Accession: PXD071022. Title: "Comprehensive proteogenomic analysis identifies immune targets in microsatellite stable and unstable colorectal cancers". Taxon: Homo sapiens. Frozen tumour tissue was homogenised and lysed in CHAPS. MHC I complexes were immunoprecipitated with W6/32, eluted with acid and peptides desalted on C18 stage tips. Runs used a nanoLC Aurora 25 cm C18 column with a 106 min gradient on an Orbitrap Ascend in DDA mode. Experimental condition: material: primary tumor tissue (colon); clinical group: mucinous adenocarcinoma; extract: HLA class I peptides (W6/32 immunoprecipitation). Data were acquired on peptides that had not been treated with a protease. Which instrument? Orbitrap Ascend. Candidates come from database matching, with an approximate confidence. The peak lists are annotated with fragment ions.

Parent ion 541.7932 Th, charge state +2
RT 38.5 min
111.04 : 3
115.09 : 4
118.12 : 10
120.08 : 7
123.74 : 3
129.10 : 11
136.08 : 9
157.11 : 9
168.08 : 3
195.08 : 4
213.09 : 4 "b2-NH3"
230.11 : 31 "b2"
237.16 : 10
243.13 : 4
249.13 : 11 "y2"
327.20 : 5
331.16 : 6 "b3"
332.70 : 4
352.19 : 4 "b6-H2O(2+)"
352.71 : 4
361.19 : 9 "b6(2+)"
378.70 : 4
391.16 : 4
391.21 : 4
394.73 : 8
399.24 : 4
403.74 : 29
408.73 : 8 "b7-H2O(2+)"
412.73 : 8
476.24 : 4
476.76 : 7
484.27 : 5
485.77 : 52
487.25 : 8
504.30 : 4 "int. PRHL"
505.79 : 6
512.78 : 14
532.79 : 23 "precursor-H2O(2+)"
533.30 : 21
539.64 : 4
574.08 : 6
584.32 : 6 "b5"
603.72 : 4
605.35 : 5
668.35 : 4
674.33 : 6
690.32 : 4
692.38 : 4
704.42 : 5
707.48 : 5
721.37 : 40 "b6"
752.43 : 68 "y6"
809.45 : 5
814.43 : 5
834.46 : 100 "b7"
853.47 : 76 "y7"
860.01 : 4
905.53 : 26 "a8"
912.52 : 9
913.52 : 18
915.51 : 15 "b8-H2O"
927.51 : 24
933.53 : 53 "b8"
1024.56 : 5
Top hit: TQTPRHLVM
Certainty: very strong, 99%
PTMs: none; Theoretical neutral mass: 1081.5702 Da; Precursor mass error: +1.5 ppm; Explained intensity: 56%; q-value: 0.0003; Residues the ladder does not order: T1-Q2, P4-R5